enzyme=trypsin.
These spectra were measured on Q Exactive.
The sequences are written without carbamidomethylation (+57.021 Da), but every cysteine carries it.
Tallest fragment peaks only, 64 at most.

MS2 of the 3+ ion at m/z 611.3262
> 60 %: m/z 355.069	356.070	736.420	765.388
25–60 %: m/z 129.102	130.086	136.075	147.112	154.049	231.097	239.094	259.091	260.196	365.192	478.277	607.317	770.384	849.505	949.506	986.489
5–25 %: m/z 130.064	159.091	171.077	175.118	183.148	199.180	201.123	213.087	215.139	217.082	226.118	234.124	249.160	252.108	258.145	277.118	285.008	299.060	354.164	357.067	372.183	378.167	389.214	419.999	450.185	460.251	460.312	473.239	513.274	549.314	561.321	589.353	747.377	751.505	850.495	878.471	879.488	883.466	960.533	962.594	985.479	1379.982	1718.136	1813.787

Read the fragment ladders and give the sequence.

Precursor: m/z 611.3262; charge: 3+; neutral mass: 1830.957 Da.

y ladder, starting at 19.018 for water plus a proton, read from the C-terminus:
y1 147.112: +128.094 = K
y3 389.214: +242.102 = possibly N + Q (order not shown)
y4 460.251: +71.037 = A
y5 607.317: +147.066 = F
y6 770.384: +163.067 = Y
y7 883.466: +113.082 = L/I
Step from the last y ion to MH+: 948.50 = unidentified residues

The b-ion series, read from the N-terminus, with a start of 1.007 (one proton):
b2 252.108: +251.101 = possibly H + N (order not shown)
b3 365.192: +113.084 = L/I
b4 478.277: +113.085 = L/I
b5 549.314: +71.037 = A
b7 765.388: +216.074 = possibly D + T, or E + S (order not shown)
b8 878.471: +113.083 = L/I
b9 949.506: +71.035 = A

Sequence with mass gaps: [gap 251.101]LLA[gap 216.074]LALYFA[gap 242.102]K. L stands for leucine or isoleucine, which have the same mass.

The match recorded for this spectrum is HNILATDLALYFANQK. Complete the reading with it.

HN weighs 251.102, for the gap of 251.101.
TD weighs 216.075, for the gap of 216.074.
NQ weighs 242.102, for the gap of 242.102.
Total: 1830.963 Da calculated, 1830.957 Da from the precursor.

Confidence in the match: 99%
Ion assignments:
mz,ion
129.102,y1-H2O
130.086,y1-NH3
136.075,Imm-Y
147.112,y1
252.108,b2
258.145,y2-NH3
365.192,b3
372.183,y3-NH3
389.214,y3
460.251,y4
478.277,b4
549.314,b5
607.317,y5
747.377,b7-H2O
765.388,b7
770.384,y6
878.471,b8
883.466,y7
949.506,b9
Likely also present: EELIFETLVK, 2+, precursor 610.84. Ions: b2 259.091, y4 460.312, y5 589.353, y6 736.420, y7 849.505, y8 962.594